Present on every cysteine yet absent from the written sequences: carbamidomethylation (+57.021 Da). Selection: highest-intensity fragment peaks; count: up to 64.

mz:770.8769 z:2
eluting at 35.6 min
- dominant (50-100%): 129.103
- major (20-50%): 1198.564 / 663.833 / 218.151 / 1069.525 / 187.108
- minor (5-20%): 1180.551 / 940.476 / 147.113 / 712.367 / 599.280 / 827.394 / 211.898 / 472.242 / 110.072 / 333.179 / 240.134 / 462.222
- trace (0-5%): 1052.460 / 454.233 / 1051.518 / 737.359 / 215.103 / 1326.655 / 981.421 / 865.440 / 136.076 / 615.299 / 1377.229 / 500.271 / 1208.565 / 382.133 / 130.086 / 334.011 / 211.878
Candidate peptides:
1) DVKEELDLHEDAK: 0.50
2) DVKEEIDLHEDAK: 0.50
The I/L forms fit the peaks equally well.
Observed mass: 1539.739 Da
Identified fragments for the leading candidate: imm. H 110.072, y1-H2O 129.103, y1-NH3 130.086, y1 147.113, a2 187.108, b2 215.103, y2 218.151, y3 333.179, b4-H2O 454.233, y4 462.222, b4 472.242, int. KEEL 500.271, y5 599.280, y11++ 663.833, y6 712.367, y7 827.394, y8 940.476, y9-H2O 1051.518, y9 1069.525, y10-H2O 1180.551, y10 1198.564, b10 1208.565, y11 1326.655

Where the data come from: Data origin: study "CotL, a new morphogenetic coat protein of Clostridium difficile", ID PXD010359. Species sampled: Clostridioides difficile 630. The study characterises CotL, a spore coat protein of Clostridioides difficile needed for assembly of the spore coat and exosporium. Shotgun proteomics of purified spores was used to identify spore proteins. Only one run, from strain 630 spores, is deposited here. The sample: strain: 630; material: spores; extract: total spore proteins, urea 8 M. Cleavage enzyme: trypsin. Run on Q Exactive HF, fragmented with HCD.